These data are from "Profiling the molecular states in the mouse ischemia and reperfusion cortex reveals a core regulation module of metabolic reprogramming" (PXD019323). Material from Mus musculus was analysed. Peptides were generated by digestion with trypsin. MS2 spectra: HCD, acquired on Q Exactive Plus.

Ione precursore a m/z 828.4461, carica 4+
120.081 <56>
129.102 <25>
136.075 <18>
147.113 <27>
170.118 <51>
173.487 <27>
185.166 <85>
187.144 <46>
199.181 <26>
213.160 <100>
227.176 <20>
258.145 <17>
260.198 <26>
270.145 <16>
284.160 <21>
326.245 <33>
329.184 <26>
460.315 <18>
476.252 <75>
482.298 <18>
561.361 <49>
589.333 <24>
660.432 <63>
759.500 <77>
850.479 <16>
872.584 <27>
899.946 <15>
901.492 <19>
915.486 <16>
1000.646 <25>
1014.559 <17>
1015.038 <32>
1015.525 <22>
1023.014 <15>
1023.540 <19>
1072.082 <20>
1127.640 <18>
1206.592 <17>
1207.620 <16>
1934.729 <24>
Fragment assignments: y_1 147.11, y_2 260.20, y_3++ 187.14, y_4 460.32, y_5 561.36, y_6 660.43, y_7 759.50, y_8 872.58, y_10 1000.65, b_3 476.25, b_4 589.33, b_14++ 899.95, y_1-H2O 129.10, int IV-CO 185.17, int LI-CO 199.18, int IV 213.16, int LI 227.18, int NK[hydroxyisobutyryl] 329.18, immonium F 120.08
Proposed peptide: FNK[hydroxyisobutyryl]LFLNEDDKPHNPMVNAGAIVVTSLIK
How sure: weak
Also possible: nothing close